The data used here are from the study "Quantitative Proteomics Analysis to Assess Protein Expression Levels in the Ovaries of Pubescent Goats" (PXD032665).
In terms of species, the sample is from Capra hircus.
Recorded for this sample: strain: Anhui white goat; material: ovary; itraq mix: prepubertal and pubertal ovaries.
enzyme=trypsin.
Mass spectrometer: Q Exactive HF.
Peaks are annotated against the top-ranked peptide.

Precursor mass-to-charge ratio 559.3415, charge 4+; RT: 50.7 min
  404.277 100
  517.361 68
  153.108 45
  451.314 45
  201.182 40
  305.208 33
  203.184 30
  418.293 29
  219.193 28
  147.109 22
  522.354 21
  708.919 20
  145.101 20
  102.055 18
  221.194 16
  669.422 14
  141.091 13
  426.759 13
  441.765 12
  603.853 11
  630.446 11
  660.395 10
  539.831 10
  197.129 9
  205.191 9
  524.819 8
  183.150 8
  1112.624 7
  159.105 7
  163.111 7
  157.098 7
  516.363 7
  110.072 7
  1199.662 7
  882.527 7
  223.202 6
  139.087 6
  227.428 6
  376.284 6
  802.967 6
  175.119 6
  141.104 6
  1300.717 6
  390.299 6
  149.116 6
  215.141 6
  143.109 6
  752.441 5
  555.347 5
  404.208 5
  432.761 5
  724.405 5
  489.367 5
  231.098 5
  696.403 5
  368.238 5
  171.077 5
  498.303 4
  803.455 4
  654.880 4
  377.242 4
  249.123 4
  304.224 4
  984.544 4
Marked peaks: {"b1": 404.28, "b2": 517.36, "y1": 451.31, "y9++": 708.92, "imm E": 102.06, "y7++": 603.85, "b3": 630.45, "y8++": 660.40, "a1": 376.28, "y11++": 802.97, "y10++": 752.44, "a2": 489.37, "int. LIRD": 498.30}
Suggested sequence: [iTRAQ8plex]-VILTSPLIRDELEK[iTRAQ8plex]
Match confidence: 99%
Elemental formula: C87[13C]14H176N24[15N]2O29; Theoretical neutral mass: 2233.3507 Da; Mass error: -6.2 ppm; Cleavages seen: 8 of 13